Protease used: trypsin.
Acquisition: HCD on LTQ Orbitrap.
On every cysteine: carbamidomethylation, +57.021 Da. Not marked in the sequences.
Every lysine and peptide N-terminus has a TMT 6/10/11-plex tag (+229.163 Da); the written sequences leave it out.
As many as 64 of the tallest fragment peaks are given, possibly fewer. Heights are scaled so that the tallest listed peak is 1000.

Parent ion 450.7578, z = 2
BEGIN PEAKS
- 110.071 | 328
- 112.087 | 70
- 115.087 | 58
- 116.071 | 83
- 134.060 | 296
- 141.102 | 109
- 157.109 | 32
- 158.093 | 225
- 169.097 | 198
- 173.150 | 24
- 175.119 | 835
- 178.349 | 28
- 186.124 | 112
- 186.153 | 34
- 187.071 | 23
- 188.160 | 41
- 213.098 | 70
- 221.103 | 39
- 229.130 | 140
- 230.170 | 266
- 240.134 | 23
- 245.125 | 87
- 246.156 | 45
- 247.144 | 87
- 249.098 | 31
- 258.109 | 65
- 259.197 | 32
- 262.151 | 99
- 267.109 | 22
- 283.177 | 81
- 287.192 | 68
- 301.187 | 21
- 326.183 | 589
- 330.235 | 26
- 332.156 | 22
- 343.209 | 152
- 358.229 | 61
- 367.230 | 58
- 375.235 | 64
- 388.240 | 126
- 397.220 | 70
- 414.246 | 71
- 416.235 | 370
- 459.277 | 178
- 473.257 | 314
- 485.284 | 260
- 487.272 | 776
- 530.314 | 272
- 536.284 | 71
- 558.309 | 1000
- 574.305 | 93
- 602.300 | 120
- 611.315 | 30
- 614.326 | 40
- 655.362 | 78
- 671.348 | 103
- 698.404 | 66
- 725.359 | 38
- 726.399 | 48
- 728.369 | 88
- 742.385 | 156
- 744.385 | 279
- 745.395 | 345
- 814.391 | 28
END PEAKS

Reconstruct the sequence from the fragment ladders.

Neutral mass 899.501 Da (precursor m/z 450.7578, 2+).

y ladder from the C-terminus, baseline water + proton = 19.018:
y1 175.119: +156.101 = R
y2 246.156: +71.037 = A
y3 343.209: +97.053 = P
y4 414.246: +71.037 = A
y5 485.284: +71.038 = A
y6 614.326: +129.042 = E
What is left from the last y ion to MH+: 286.18 = G with the terminal +229.16

b series, read from the N-terminus, beginning at a proton (1.007):
b1 287.192: +286.185 = G with the terminal +229.16
b2 416.235: +129.043 = E
b3 487.272: +71.037 = A
b4 558.309: +71.037 = A
b5 655.362: +97.053 = P
b6 726.399: +71.037 = A
What is left from the last b ion to MH+ less water: 156.10 = R

Assigned peptide GEAAPAR, theoretical mass 899.503 Da.

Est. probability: 99%
Marked peaks:
112.09 imm. R-NH3
141.10 internal AP-CO
157.11 y1-H2O
158.09 y1-NH3
169.10 internal AP
175.12 y1
229.13 y2-NH3
230.17 tag ion
240.13 internal AAP
246.16 y2
259.20 a1
287.19 b1
326.18 y3-NH3
343.21 y3
388.24 a2
397.22 y4-NH3
414.25 y4
416.24 b2
459.28 a3
485.28 y5
487.27 b3
530.31 a4
558.31 b4
614.33 y6
655.36 b5
698.40 a6
726.40 b6